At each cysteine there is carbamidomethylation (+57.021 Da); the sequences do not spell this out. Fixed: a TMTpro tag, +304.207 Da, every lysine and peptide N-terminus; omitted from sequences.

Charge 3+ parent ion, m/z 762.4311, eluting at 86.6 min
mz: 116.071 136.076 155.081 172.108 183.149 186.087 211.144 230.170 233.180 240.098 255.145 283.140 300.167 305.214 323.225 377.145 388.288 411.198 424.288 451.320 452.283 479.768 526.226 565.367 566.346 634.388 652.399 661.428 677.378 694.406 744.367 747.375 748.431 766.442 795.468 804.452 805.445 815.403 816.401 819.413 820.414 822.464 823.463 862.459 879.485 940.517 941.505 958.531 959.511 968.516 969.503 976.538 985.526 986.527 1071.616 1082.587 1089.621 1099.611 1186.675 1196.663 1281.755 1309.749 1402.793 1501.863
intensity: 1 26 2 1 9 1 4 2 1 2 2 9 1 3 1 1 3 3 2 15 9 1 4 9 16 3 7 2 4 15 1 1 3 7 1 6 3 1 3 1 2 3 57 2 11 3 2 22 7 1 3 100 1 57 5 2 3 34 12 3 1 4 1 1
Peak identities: 976.538 = y6; 823.463 = b5; 986.527 = b6; 1099.611 = b7; 136.076 = imm Y; 958.531 = y6-18; 566.346 = y2; 451.320 = y1; 694.406 = y3; 1186.675 = y8; 879.485 = y5; 183.149 = internal IP-28; 283.140 = internal PGQ; 565.367 = b2; 452.283 = b1; 766.442 = b4; 652.399 = b3; 959.511 = y6-17; 804.452 = y4-18; 1071.616 = y7-18; 526.226 = internal PGQQD; 677.378 = y3-17; 1309.749 = b9; 211.144 = internal IP; 411.198 = internal PGQQ; 305.214 = cleaved tag; 805.445 = b5-18; 748.431 = b4-18; 634.388 = b3-18; 1089.621 = y7; 1196.663 = b8; 969.503 = b6-17; 822.464 = y4; 862.459 = y5-17; 1082.587 = b7-17; 155.081 = internal PG; 424.288 = a1; 186.087 = internal GQ; 968.516 = b6-18; 479.768 = y6-18^2; 795.468 = a5; 1281.755 = y9-18
Candidate sequences:
1) FLSNGYIPIPGQQDK (near certain, 99%)
Modifications: only the fixed ones; Formula: C93[13C]14H167N21[15N]4O29; Precursor mass error: +0.1 ppm; Bonds covered: 14 of 14; Order not shown by the fragments: none

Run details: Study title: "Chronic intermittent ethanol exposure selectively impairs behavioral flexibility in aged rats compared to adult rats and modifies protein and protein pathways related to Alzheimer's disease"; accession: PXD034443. Taxonomy: Rattus norvegicus. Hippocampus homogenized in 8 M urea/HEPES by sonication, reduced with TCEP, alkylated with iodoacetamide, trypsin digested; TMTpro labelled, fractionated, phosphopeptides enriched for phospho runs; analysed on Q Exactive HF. Sample details: material: hippocampus; time: aged (70 weeks old at start); tmt mix: ethanol gavage and water gavage rats; fraction: 5. The peptides result from digestion with trypsin. Recorded on Q Exactive HF.